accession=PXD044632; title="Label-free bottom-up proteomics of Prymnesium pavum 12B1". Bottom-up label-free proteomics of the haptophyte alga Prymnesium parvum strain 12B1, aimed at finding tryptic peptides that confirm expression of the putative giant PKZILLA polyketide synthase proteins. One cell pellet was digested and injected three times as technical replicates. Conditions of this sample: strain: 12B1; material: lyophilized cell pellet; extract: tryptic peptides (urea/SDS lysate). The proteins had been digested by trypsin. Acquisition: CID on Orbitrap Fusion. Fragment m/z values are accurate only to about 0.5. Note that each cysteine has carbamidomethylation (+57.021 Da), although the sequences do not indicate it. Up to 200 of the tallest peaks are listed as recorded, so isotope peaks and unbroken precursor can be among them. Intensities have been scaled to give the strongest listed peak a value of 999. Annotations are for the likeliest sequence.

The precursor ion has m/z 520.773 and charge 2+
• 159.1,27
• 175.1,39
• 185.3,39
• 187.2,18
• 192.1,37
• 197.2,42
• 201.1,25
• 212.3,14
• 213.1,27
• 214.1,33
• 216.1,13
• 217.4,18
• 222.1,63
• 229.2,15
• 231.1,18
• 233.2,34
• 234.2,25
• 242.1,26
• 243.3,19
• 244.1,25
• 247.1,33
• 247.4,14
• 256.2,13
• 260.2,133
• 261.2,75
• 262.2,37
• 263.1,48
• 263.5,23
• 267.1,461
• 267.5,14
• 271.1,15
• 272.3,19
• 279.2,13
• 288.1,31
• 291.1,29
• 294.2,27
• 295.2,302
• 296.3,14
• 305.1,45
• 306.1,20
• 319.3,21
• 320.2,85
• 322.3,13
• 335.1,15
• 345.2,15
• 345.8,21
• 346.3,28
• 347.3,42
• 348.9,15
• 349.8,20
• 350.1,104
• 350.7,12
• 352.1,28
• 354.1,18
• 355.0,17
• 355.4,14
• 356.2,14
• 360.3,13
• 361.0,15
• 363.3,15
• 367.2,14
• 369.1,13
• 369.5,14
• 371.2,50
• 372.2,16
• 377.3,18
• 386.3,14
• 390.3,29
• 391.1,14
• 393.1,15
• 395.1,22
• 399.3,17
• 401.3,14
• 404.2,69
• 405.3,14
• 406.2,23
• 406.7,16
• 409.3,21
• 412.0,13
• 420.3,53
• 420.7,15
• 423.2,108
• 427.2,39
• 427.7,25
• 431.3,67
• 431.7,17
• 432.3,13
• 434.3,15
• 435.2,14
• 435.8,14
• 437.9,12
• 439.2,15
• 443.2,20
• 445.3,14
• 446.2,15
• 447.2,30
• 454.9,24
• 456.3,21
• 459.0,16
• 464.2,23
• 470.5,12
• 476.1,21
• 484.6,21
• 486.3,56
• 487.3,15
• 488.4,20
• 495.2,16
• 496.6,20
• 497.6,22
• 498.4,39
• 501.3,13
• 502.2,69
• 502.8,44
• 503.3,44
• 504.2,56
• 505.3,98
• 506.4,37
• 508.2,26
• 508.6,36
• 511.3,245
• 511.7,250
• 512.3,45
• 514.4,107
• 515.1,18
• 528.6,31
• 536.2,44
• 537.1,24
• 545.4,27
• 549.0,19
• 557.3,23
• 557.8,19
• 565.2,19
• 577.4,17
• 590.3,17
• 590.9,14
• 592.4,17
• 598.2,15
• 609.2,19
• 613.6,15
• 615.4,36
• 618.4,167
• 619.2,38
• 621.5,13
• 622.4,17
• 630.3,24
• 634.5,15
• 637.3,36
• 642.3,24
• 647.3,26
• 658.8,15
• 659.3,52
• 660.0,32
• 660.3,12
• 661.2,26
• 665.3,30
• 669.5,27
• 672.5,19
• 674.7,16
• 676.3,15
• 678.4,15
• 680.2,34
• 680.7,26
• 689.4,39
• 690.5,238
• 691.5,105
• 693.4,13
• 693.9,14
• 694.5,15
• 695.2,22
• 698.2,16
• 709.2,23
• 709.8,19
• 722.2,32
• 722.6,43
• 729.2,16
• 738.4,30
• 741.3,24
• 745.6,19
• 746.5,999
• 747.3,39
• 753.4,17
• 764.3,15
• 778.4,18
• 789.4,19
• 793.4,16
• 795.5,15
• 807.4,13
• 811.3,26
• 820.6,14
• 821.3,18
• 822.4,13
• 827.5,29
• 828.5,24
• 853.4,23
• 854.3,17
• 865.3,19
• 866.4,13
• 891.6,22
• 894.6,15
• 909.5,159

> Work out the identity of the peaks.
[(267.1, "a2"), (295.2, "b2"), (347.3, "y3"), (352.1, "b3"), (404.2, "y4"), (405.3, "y4 M+1"), (423.2, "b4"), (505.3, "y5"), (506.4, "y5 M+1"), (511.7, "prec-H2O²⁺"), (618.4, "y6"), (637.3, "b6"), (746.5, "y8"), (747.3, "y8 M+1"), (909.5, "y9")]

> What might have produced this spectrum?
MYGALTGLSK, probability 0.99